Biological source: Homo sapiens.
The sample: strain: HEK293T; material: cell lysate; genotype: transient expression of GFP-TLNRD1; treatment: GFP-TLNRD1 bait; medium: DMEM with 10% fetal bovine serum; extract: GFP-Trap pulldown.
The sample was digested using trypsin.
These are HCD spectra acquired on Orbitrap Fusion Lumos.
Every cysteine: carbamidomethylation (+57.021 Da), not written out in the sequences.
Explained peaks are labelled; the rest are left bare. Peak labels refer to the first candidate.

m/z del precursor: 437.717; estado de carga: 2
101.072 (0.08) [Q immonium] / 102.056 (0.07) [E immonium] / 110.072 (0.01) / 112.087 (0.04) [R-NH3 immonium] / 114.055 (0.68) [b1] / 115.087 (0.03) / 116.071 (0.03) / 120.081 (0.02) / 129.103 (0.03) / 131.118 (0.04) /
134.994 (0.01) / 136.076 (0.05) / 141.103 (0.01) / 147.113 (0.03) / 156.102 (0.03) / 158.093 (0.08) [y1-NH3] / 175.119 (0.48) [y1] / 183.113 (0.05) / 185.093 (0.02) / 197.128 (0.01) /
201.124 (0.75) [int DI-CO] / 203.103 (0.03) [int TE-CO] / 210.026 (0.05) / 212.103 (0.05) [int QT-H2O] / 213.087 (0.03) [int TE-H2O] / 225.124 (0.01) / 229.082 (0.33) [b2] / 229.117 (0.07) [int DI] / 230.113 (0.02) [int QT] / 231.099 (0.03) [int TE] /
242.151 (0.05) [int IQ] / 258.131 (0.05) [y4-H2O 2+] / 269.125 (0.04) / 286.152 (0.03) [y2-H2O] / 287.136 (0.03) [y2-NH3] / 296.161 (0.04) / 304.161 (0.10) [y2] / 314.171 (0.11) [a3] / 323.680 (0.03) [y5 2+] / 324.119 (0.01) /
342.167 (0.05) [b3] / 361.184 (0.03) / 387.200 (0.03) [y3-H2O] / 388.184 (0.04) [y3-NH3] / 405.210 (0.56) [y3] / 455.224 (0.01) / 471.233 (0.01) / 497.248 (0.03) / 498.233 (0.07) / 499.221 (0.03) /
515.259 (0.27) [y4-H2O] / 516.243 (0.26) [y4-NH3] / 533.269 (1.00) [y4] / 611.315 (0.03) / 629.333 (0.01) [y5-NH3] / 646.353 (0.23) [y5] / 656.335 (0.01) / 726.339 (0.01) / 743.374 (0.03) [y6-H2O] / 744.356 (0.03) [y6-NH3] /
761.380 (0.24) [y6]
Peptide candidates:
1. (+42.01)-ADIQTER, 0.99
Modified residues: acetylation on the N-terminus; Formula: C35H59N11O15; Calculated mass: 873.4192 Da; Bonds covered: 6 of 6; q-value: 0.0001; Residues the ladder does not order: none